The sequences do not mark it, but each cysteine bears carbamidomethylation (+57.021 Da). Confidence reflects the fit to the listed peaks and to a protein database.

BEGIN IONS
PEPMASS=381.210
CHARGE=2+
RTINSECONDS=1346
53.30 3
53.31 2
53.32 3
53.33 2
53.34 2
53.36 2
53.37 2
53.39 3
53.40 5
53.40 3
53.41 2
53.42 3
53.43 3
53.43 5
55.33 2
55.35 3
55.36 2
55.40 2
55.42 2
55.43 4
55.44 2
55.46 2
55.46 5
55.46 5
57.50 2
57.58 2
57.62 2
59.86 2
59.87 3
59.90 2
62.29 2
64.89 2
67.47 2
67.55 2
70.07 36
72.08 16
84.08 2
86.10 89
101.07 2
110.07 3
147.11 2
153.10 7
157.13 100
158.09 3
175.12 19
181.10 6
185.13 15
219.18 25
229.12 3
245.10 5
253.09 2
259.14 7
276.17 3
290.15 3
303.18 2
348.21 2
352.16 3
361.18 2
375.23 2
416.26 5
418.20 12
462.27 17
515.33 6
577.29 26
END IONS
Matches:
- AIDSVTR | tentative, 50%
- ALDSVTR | tentative, 50%
Measured neutral mass: 760.405 Da
Labelled peaks under the best match: imm. V (72.08), imm. L/I (86.10), a2 (157.13), y1-NH3 (158.09), y1 (175.12), b2 (185.13), ID internal (229.12), y2-NH3 (259.14), y2 (276.17), y3 (375.23), y4 (462.27), y5 (577.29)

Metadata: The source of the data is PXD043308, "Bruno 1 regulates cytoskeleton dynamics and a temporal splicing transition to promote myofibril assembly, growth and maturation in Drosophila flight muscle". Sample origin: Drosophila melanogaster. Experimental condition: material: flight muscle. The protease used was trypsin. Fragmentation: HCD; instrument: Q Exactive HF.